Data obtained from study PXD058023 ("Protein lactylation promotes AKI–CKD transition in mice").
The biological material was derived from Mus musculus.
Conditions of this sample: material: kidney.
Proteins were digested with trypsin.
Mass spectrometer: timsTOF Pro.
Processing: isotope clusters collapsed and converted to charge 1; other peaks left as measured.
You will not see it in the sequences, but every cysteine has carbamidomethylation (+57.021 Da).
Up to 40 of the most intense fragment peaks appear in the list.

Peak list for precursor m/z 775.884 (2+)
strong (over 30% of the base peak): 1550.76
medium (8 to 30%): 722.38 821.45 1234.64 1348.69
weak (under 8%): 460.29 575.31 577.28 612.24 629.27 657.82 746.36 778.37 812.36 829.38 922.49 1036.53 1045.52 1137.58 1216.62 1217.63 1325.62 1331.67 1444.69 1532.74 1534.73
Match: AMNPTNTVFDAK(hib)R (prob. 90%)
PTMs: hydroxyisobutyrylation on K12
Molecular formula: C66H107N19O22S
Backbone bonds with an ion: 9 of 12
Observed mass: 1549.753 Da
Peptide ends: one end was not made by the enzyme
Order taken from the database: A1-M2, A11-R13
Labelled peaks:
ion	m/z
y3	460.29
y4	575.31
b6-NH3	612.24
b6	629.27
y5	722.38
b8-NH3	812.36
y6	821.45
b8	829.38
y7	922.49
y8	1036.53
y9	1137.58
y10-H2O	1216.62
y10	1234.64
y11-NH3	1331.67
y11	1348.69
precursor	1550.76